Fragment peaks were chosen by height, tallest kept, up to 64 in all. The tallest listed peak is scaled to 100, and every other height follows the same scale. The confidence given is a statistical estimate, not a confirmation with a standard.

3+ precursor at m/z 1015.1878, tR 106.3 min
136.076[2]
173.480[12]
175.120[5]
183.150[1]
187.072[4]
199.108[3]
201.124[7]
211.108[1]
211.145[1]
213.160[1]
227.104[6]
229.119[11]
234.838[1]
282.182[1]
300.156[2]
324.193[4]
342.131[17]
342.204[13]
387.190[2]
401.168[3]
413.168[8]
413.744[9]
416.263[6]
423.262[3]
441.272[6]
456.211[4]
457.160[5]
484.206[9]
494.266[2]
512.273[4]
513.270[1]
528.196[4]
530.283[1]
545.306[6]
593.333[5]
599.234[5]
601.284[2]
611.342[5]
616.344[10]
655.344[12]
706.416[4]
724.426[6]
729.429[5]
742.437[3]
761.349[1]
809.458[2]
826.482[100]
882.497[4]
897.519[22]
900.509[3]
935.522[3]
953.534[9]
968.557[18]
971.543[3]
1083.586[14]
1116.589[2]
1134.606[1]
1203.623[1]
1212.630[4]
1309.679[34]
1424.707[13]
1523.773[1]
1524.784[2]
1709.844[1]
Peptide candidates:
1) EVIVSTLGTAYSLGEVDPEDAAPLAEQIR [0.99]
Precursor mass error: +0.6 ppm
Cleavages seen: 21 of 28
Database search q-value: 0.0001
Source protein: Ferrous iron transport protein B (feoB, Q728N2)
Order not fixed by the main ion series: E1-V2, S5-L7, G8-T9, S12-L13, G14-E15, Q27-I28
Ion assignments: 175.120 y1, 416.263 y3, 545.306 y4, 616.344 y5, 729.429 y6, 826.482 y7, 413.744 y7(2+), 897.519 y8, 968.557 y9, 1083.586 y10, 1212.630 y11, 1309.679 y12, 655.344 y12(2+), 1424.707 y13, 1523.773 y14, 1709.844 y16, 229.119 b2, 342.204 b3, 441.272 b4, 742.437 b7, 900.509 b9, 971.543 b10, 1134.606 b11, 809.458 y7-17, 211.108 b2-18, 324.193 b3-18, 423.262 b4-18, 611.342 b6-18, 724.426 b7-18, 882.497 b9-18, 953.534 b10-18, 1116.589 b11-18, 1203.623 b12-18, 201.124 a2, 183.150 internal-PL-28, 187.072 internal-GE, 199.108 internal-PE-28, 211.145 internal-PL, 213.160 internal-VI, 227.104 internal-PE, 282.182 internal-APL, 300.156 internal-LGE, 342.131 internal-DPE, 387.190 internal-SLGE, 401.168 internal-GEVD, 413.168 internal-PEDA, 457.160 internal-DPED, 484.206 internal-PEDAA, 136.076 Y immonium, 1524.784 y14+i

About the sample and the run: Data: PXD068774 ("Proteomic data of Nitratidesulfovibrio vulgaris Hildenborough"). The specimen is from Nitratidesulfovibrio vulgaris str. Hildenborough. Sample details: strain: Hildenborough DSM 644; material: whole cell pellet; treatment: no sulfamethoxazole; dose: 0 µM; medium: hydrogen, acetate, sulfate; time: day 31, late stationary phase; extract: tryptic digest of crude extract. Enzymatic digestion was performed using trypsin. Instrument used: Orbitrap Fusion. Fragmentation used: HCD.